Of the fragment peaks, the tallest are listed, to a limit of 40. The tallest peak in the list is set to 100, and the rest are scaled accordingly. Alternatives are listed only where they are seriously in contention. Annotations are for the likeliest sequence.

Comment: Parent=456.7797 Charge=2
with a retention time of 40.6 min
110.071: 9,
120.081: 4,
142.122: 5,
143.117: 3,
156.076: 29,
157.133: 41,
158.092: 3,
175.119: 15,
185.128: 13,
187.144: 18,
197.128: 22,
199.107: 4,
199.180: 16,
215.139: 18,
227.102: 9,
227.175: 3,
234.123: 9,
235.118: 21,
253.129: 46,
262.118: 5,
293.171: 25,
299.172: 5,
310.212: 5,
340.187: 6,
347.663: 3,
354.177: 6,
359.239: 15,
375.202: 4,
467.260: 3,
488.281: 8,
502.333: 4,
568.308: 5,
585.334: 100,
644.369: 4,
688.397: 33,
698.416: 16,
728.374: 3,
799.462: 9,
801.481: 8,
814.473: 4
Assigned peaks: 175.119 [y1 +R]; 359.239 [y3 +LA]; 488.281 [y4 +E]; 585.334 [y5 +P]; 293.171 [y5++]; 698.416 [y6 +I]; 799.462 [y7 +T]; 215.139 [b2 +LT]; 158.092 [y1-NH3]; 568.308 [y5-NH3]; 197.128 [b2-H2O]; 310.212 [b3-H2O]; 187.144 [a2]; 157.133 [int. LA-CO]; 185.128 [int. LA]; 199.107 [int. PE-CO]; 227.102 [int. PE]; 340.187 [int. IPE]
Potential peptides:
  LTIPELAR (very high, 99%)
Elemental formula: C41H73N11O12 | Intensity explained: 59% | Bond coverage: 6 of 7 | Observed mass: 911.545 Da

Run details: Proteins were subjected to digestion with trypsin. The peptide ions were fragmented by HCD; the mass spectrometer was Q Exactive.